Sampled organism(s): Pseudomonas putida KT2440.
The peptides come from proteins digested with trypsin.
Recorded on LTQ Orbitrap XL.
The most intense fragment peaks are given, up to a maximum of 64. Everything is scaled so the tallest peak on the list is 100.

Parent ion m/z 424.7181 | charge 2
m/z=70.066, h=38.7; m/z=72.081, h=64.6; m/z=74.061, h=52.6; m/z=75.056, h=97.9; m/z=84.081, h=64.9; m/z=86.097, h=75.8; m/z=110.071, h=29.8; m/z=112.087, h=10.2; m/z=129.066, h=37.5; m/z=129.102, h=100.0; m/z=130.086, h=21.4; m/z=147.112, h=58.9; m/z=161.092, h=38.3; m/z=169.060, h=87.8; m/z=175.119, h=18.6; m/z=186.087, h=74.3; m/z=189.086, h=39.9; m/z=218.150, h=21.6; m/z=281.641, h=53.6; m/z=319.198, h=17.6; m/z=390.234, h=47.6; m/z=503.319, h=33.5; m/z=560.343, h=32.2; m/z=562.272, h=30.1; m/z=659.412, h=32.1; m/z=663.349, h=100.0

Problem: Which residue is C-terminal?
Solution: K, lysine.

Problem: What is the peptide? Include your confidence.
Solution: GQC(cam)LATAK, probability 99%

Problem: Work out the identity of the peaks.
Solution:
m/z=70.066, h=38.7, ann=n/a; m/z=72.081, h=64.6, ann=n/a; m/z=74.061, h=52.6, ann=imm. T; m/z=75.056, h=97.9, ann=n/a; m/z=84.081, h=64.9, ann=imm. K-NH3; m/z=86.097, h=75.8, ann=imm. L/I; m/z=110.071, h=29.8, ann=n/a; m/z=112.087, h=10.2, ann=n/a; m/z=129.066, h=37.5, ann=n/a; m/z=129.102, h=100.0, ann=y1-H2O; m/z=130.086, h=21.4, ann=y1-NH3; m/z=147.112, h=58.9, ann=y1; m/z=161.092, h=38.3, ann=n/a; m/z=169.060, h=87.8, ann=b2-NH3; m/z=175.119, h=18.6, ann=n/a; m/z=186.087, h=74.3, ann=b2; m/z=189.086, h=39.9, ann=n/a; m/z=218.150, h=21.6, ann=y2; m/z=281.641, h=53.6, ann=n/a; m/z=319.198, h=17.6, ann=y3; m/z=390.234, h=47.6, ann=y4; m/z=503.319, h=33.5, ann=y5; m/z=560.343, h=32.2, ann=n/a; m/z=562.272, h=30.1, ann=n/a; m/z=659.412, h=32.1, ann=n/a; m/z=663.349, h=100.0, ann=y6

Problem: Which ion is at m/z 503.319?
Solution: The peak at m/z 503.319 belongs to y5, i.e. the last 5 residues (LATAK), charge 1+.

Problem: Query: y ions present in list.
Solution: y1, y2, y3, y4, y5 and y6.

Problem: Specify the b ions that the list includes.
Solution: b2.

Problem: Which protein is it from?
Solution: Ferrochelatase (hemH, Q88PV4), residues 228 to 235.